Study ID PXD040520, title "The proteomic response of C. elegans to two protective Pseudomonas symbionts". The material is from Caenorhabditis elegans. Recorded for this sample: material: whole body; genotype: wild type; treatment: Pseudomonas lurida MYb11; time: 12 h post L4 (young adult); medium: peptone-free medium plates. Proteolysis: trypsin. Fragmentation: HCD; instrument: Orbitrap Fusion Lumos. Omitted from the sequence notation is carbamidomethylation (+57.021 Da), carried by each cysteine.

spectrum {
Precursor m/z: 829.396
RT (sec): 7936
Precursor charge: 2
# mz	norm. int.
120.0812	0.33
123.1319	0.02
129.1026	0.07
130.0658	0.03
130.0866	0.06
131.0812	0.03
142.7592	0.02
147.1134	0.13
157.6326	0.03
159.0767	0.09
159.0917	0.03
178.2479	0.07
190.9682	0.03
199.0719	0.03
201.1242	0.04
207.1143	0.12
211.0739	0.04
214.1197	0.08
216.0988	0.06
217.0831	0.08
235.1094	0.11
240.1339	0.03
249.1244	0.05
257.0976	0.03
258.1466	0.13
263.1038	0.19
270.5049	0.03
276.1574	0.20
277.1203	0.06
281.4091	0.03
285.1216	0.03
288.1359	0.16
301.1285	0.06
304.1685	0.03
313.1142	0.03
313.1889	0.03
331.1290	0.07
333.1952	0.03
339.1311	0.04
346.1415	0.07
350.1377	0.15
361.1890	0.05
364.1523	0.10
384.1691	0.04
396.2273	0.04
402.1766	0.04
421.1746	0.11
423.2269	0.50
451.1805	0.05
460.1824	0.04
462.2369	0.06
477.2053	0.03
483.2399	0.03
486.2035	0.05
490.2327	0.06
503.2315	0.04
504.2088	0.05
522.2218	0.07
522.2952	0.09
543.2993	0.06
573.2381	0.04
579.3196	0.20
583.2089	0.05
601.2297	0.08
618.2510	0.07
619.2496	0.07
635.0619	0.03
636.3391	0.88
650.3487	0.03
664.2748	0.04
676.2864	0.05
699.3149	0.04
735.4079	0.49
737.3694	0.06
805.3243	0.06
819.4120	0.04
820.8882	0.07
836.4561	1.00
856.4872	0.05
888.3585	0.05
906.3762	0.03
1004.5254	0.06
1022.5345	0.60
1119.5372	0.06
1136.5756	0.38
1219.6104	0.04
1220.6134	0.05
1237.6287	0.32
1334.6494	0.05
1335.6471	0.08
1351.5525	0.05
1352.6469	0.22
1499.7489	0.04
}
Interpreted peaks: 147.11 is y1 +K; 276.16 is y2 +E; 423.23 is y3 +F; 522.30 is y4 +V; 579.32 is y5 +G; 636.34 is y6 +G; 735.41 is y7 +V; 836.46 is y8 +T; 1022.53 is y9 +W; 1136.58 is y10 +N; 1237.63 is y11 +T; 1352.65 is y12 +D; 159.08 is b2 +AS; 421.17 is b4 +FD; 522.22 is b5 +T; 129.10 is y1-H2O; 130.09 is y1-NH3; 258.15 is y2-H2O; 1004.53 is y9-H2O; 1219.61 is y11-H2O; 1220.61 is y11-NH3; 1334.65 is y12-H2O; 288.14 is b3-H2O; 504.21 is b5-H2O; 618.25 is b6-H2O; 805.32 is b7-NH3; 906.38 is b8-NH3; 131.08 is a2; 820.89 is parent-NH3 2+; 199.07 is internal-DT-H2O; 201.12 is internal-TV; 207.11 is internal-SF-CO; 214.12 is internal-VGG; 216.10 is internal-TN; 217.08 is internal-DT; 235.11 is internal-SF; 249.12 is internal-FE-CO; 263.10 is internal-FD; 277.12 is internal-FE; 301.13 is internal-NW; 304.17 is internal-GVF; 313.11 is internal-DTN-H2O; 313.19 is internal-VGGV; 331.13 is internal-DTN; 346.14 is internal-FDT-H2O; 350.14 is internal-SFD; 361.19 is internal-GGVF; 364.15 is internal-FDT; 384.17 is internal-TNW-H2O; 402.18 is internal-TNW; 503.23 is internal-TNWT; 120.08 is imm(F); 159.09 is imm(W); 1335.65 is y12-H2O iso1
ID: ASFDTNWTVGGVFEK [99%]
Mods: none | Source protein: Mitochondrial import receptor subunit TOM40 homolog (tomm-40, Q18090) | Location: 255-269 | Protein's organism: Caenorhabditis elegans | Precursor neutral mass: 1656.777 Da